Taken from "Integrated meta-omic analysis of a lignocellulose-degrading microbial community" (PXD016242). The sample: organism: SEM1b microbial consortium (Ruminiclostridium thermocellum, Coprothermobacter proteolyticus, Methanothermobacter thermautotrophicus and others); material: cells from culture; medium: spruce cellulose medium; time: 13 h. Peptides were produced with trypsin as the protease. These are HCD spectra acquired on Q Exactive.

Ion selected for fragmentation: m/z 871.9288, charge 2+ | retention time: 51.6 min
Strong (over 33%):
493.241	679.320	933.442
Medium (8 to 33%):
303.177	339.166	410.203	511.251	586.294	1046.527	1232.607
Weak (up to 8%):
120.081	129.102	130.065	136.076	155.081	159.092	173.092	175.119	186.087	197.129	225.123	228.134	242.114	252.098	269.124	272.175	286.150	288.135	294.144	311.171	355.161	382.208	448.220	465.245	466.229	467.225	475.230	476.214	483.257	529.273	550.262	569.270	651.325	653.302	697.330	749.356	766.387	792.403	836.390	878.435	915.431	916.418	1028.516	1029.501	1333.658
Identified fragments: {"y1 +R": 175.119, "y2 +Q": 303.177, "y4 +PE": 529.273, "y5 +G": 586.294, "y6 +Y": 749.356, "y7 +S": 836.390, "y8 +P": 933.442, "y8++": 467.225, "y9 +L": 1046.527, "y10 +W": 1232.607, "y11 +T": 1333.658, "b2 +(-17.03)-QL": 225.123, "b3 +N": 339.166, "b4 +A": 410.203, "b5 +T": 511.251, "b6 +W": 697.330, "y2-NH3": 286.150, "y5-NH3": 569.270, "y8-H2O": 915.431, "y8-NH3": 916.418, "y9-H2O": 1028.516, "y9-NH3": 1029.501, "b5-H2O": 493.241, "b6-H2O": 679.320, "b7-H2O": 792.403, "a2": 197.129, "a3": 311.171, "a4": 382.208, "a5": 483.257, "internal-GP": 155.081, "internal-AT": 173.092, "internal-NA": 186.087, "internal-LN": 228.134, "internal-TW": 288.135, "internal-PEQ": 355.161, "immonium Y": 136.076, "immonium W": 159.092}
Hits:
- (-17.03)-QLNATWLPSYGPEQR - confident, 99%
Formula: C79H115N21O24; Share of listed intensity explained: 90%; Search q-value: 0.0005; Protein: Ketoisovalerate oxidoreductase subunit VorA (VOR) (2-oxoisovalerate oxidoreductase alpha chain) (2-oxoisovalerateferredoxin reductase subunit alpha) (COPRO5265_0787, B5Y8N7); Location: 30-44; Species: Coprothermobacter proteolyticus; Measured neutral mass: 1741.843 Da; Residues whose order the peaks leave open: Q1-L2, P12-E13